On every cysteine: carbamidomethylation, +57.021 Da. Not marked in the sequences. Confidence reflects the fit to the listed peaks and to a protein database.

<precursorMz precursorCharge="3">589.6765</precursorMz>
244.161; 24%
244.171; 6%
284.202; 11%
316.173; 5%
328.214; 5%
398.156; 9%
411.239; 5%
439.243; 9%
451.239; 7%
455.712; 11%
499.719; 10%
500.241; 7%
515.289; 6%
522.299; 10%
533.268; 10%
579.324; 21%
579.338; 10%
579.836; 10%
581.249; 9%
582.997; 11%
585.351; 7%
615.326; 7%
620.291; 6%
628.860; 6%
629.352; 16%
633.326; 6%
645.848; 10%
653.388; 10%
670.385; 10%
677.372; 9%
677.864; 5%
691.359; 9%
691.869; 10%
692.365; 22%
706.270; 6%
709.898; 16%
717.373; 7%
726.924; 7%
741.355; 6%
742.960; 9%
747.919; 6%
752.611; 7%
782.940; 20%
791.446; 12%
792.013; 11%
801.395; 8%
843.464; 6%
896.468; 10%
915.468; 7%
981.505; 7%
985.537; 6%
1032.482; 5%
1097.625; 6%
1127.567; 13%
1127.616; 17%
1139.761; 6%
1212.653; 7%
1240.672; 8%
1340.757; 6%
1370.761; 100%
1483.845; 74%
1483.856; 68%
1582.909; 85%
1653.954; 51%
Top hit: LAVLNVADNRISGSIPK (90%)
Molecular formula: C77H135N23O24
Theoretical neutral mass: 1766.0050 Da
Explained intensity: 39%
Backbone bonds with an ion: 7 of 16
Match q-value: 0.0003
Measured neutral mass: 1766.008 Da
Stretches of unproven order: A7-I15, P16-K17
What each peak is: 244.171 y2, 284.202 b3, 579.324 y11²⁺, 628.860 y12²⁺, 677.372 y13-NH3²⁺, 1370.761 y13, 1483.845 y14, 1582.909 y15, 1653.954 y16

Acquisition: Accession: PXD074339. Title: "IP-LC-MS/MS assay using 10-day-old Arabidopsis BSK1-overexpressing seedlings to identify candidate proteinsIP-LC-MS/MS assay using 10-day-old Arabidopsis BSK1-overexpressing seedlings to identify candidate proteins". This one is from Arabidopsis thaliana. The sample: material: seedlings; time: 10 days; extract: anti-GFP immunoprecipitation. For digestion, trypsin was used. The fragmentation method was CID, and the measurements were made on timsTOF Pro.